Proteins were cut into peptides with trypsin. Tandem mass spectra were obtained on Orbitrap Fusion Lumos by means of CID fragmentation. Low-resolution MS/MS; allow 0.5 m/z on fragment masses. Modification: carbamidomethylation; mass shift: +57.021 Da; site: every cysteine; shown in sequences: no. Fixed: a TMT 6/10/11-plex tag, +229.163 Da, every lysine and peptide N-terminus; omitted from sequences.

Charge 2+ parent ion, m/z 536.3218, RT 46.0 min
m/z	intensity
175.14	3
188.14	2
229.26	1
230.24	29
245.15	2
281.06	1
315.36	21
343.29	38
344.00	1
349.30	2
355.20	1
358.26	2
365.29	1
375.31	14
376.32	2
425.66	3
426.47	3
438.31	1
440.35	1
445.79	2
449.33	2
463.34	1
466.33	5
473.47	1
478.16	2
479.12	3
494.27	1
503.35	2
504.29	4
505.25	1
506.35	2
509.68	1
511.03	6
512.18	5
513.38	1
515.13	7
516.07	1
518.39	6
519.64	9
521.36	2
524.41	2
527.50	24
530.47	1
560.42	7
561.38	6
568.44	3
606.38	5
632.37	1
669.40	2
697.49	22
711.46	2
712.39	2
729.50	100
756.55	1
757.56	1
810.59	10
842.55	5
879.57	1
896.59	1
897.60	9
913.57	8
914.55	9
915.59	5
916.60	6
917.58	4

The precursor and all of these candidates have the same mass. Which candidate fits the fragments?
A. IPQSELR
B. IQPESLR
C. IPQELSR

C. Matched ions (b and y): 9 for A, 9 for B and 12 for C.

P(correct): 0.99
Labelled peaks: 175.14 = y1; 375.31 = y3; 504.29 = y4; 729.50 = y6; 343.29 = b1; 568.44 = b3; 697.49 = b4; 810.59 = b5; 897.60 = b6; 245.15 = y2-17; 315.36 = a1; 527.50 = precursor-18^2; 376.32 = y3 13C; 505.25 = y4 13C